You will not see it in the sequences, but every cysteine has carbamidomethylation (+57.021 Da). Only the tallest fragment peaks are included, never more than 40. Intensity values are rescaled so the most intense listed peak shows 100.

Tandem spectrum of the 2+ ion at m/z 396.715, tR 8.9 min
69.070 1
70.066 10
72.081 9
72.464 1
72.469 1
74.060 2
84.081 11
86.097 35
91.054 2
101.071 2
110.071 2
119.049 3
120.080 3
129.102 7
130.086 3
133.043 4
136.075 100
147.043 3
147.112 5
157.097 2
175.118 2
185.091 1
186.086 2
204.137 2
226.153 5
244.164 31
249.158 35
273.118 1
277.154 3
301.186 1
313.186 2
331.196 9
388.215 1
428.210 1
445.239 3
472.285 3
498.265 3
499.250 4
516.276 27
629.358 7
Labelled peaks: {"Imm-Y": 136.075, "a2": 249.158, "Imm-L/I": 86.097, "y2": 244.164, "y5": 516.276, "Imm-K-NH3": 84.081, "Imm-P": 70.066, "y3": 331.196, "y6": 629.358, "y1-H2O": 129.102, "y1": 147.112, "y2-H2O": 226.153, "y5-NH3": 499.250, "y4": 445.239, "y1-NH3": 130.086, "y5-H2O": 498.265, "b2": 277.154, "AN internal": 186.086, "SP-CO internal": 157.097, "y3-H2O": 313.186, "ANS internal": 273.118, "y4-NH3": 428.210, "SP internal": 185.091}
Likeliest peptide: YIANSPK (98%)
Modified residues: none
Formula: C36H57N9O11
Calculated mass: 791.4178 Da
Matched intensity: 88%
Cleavages seen: 6 of 6
From protein: Putative peptidase (tldD, A0A0K2GAC9)
Residues: 112-118
Protein's organism: Nitrospira moscoviensis
Residues the ladder does not order: none

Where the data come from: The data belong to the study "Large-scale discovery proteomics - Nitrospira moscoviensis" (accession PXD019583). Material from Nitrospira moscoviensis was analysed. Recorded for this sample: run type: fraction series; strain: M-1; genome: NZ_CP011801.1; material: cells; medium: NOB mineral salts medium with nitrite; setting: membrane bioreactor, steady state; extract: soluble protein fraction, high pH reversed-phase fractionated; fraction: high pH fraction 3. Peptides were produced with trypsin as the protease. The mass spectrometer used for acquisition was Q Exactive.